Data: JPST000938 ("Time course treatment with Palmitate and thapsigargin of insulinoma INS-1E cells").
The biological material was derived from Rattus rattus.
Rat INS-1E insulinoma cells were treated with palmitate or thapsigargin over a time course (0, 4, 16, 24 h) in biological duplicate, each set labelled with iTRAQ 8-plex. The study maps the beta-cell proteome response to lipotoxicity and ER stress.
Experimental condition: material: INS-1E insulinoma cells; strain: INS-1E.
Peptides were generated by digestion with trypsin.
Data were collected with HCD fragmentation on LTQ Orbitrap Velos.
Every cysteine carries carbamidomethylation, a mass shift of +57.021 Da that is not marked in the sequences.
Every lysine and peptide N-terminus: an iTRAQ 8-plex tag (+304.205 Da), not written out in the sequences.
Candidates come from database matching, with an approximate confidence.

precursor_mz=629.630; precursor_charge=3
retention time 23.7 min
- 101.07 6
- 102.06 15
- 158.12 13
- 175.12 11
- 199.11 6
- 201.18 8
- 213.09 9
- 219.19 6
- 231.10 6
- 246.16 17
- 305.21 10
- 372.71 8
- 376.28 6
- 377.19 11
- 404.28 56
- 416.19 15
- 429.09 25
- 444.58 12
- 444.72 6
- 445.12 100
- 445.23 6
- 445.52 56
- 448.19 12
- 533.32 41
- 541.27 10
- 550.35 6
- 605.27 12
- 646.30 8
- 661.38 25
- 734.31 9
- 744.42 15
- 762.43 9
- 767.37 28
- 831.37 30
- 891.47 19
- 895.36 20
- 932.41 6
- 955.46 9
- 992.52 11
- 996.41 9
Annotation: 101.07: immonium Q; 102.06: immonium E; 175.12: y_1; 246.16: y_2; 305.21: cleaved tag; 376.28: a_1; 404.28: b_1; 416.19: y_7-CH4SO++; 448.19: y_7++; 533.32: b_2; 605.27: y_5-CH4SO; 661.38: b_3; 734.31: y_6-CH4SO; 744.42: b_4-H2O; 762.43: b_4; 831.37: y_7-CH4SO; 891.47: b_5; 895.36: y_7; 932.41: y_8-CH4SO; 992.52: b_6; 996.41: y_8
Peptide candidates:
1) VEQTETPEM(+15.99)M(+15.99)EAR - 99%
Mods: oxidation on M9 and oxidation on M10
Formula: C69[13C]7H127N20[15N]O30S2
Matched intensity: 52%
Cleavages seen: 8 of 12
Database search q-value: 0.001
Source protein: DNA mismatch repair protein (Msh6, D4A0U9)
Precursor neutral mass: 1885.868 Da